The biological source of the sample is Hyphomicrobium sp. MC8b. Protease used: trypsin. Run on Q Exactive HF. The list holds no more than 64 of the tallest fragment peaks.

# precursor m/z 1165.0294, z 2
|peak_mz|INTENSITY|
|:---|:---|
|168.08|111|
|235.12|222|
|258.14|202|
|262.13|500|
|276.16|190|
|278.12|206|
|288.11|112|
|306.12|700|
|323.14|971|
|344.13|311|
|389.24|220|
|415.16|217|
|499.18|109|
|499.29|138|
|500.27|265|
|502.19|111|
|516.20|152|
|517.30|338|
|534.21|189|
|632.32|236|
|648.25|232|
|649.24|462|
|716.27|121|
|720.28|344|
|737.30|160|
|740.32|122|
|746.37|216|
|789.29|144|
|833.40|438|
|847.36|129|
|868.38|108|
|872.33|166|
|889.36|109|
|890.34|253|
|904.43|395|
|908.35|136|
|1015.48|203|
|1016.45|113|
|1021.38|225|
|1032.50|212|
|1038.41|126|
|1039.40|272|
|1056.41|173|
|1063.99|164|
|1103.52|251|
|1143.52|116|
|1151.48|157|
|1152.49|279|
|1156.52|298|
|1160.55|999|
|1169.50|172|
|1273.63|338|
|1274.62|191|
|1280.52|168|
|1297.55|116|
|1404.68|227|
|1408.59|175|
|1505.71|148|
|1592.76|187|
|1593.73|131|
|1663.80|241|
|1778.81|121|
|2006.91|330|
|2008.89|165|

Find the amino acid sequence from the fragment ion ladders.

The precursor, m/z 1165.0294 with charge state 2+, has neutral mass 2328.044 Da.

y-ion series, C-terminus onward, starting at 19.018 (water plus a proton):
y2 276.16: +257.14 = a gap that may be E + K, or R + T (this step gives no order)
y3 389.24: +113.08 = L/I
y4 517.30: +128.06 = Q
y5 632.32: +115.02 = D
y6 746.37: +114.05 = N
y7 833.40: +87.03 = S
y8 904.43: +71.03 = A
y9 1032.50: +128.07 = Q
y10 1103.52: +71.02 = A
y11 1160.55: +57.03 = G
y12 1273.63: +113.08 = L/I
y13 1404.68: +131.05 = M
y14 1505.71: +101.03 = T
y15 1592.76: +87.05 = S
y16 1663.80: +71.04 = A
y17 1778.81: +115.01 = D
y19 2006.91: +228.10 = a gap that may be D + L/I, or E + V, or M + P, or N + N (this step gives no order)
MH+ - last y ion: 322.14 = a stretch that the mass alone does not identify

Stepping through the b ions from the N-terminus, beginning from a proton (1.007):
b? 323.14: +322.13 = a stretch that the mass alone does not identify
b? 737.30: +414.16 = a stretch that the mass alone does not identify
b? 1056.41: +319.11 = a stretch that the mass alone does not identify
b? 1169.50: +113.09 = L/I
b? 1297.55: +128.05 = a gap that may be Q, or A + G (this step gives no order)

The steps fix <gap 322.13><gap 228.10>DASTMLGAQASNDQL<gap 257.14>, where a mass stands for residues that they leave open. Each L may be isoleucine.

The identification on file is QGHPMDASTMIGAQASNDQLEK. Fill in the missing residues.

- QGH: calculated 322.139, observed 322.13
- PM: calculated 228.093, observed 228.10
- EK: calculated 257.138, observed 257.14
The peptide's calculated mass is 2328.047 Da.

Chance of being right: 0.99
Assigned peaks: 168.08 (b_2-18); 235.12 (internal HP); 258.14 (y_2-18); 276.16 (y_2); 306.12 (b_3-17); 323.14 (b_3); 344.13 (internal PMD); 389.24 (y_3); 415.16 (internal PMDA); 499.29 (y_4-18); 500.27 (y_4-17); 517.30 (y_4); 534.21 (b_5-17); 632.32 (y_5); 648.25 (b_6-18); 649.24 (b_6-17); 720.28 (b_7-17); 737.30 (b_7); 740.32 (b_15-17^2); 746.37 (y_6); 833.40 (y_7); 904.43 (y_8); 908.35 (b_9-17); 1015.48 (y_9-17); 1032.50 (y_9); 1038.41 (b_10-18); 1039.40 (b_10-17); 1056.41 (b_10); 1063.99 (y_20-17^2); 1103.52 (y_10); 1143.52 (y_11-17); 1151.48 (b_11-18); 1152.49 (b_11-17); 1156.52 (prec-17^2); 1160.55 (y_11); 1169.50 (b_11); 1273.63 (y_12); 1280.52 (b_13-17); 1297.55 (b_13); 1404.68 (y_13); 1408.59 (b_14-17); 1505.71 (y_14); 1592.76 (y_15); 1663.80 (y_16); 1778.81 (y_17); 2006.91 (y_19)